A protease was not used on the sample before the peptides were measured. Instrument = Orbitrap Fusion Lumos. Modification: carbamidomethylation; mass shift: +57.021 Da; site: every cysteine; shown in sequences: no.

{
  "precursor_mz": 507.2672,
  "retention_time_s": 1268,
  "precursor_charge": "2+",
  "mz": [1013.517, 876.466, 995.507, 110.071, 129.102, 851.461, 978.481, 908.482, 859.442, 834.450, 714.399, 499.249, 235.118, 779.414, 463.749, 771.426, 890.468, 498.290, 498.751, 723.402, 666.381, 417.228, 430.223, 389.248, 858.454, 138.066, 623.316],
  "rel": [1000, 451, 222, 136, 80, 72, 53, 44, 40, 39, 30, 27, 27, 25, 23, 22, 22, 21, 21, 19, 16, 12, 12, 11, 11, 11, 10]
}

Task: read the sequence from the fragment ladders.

Taking the precursor at m/z 507.2672 with its charge of 2+, we get a neutral mass of 1012.520 Da.

y ladder (C-terminus first), start = water + proton (19.018):
y? 623.316: +604.298 = a stretch of undetermined residues
y? 779.414: +156.098 = R
y? 876.466: +97.052 = P
Final y -> MH+: 137.06 = H

Here is the b series, read from the N-terminus and starting from a proton (1.007):
b2 235.118: +234.111 = maybe A + Y, or F + S, or H + P; order not shown
b? 666.381: +431.263 = a stretch of undetermined residues
b? 723.402: +57.021 = G
b? 851.461: +128.059 = Q
b? 908.482: +57.021 = G
From the end of the b ladder to the whole peptide (MH+, less water): 87.03 = S

Joining the ladders at b 666.381 and y 623.316: 275.16 = maybe F + K; order not shown

Putting the steps together: HPR(275.16 Da)GQGS. This is not a full sequence.

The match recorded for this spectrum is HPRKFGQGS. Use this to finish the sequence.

275.16 Da is KF, whose residues add up to 275.163.
Calculated mass 1012.520 Da; observed 1012.520 Da.

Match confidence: 0.99
Peak labels: Imm-H 110.07, b2 235.12, b7-18^2 417.23, y8-17^2 430.22, p-17^2 498.75, y6 623.32, b5 666.38, PRKFGQ internal 714.40, b6 723.40, y7 779.41, b7 851.46, y8-18 858.45, y8-17 859.44, y8 876.47, b8-18 890.47, b8 908.48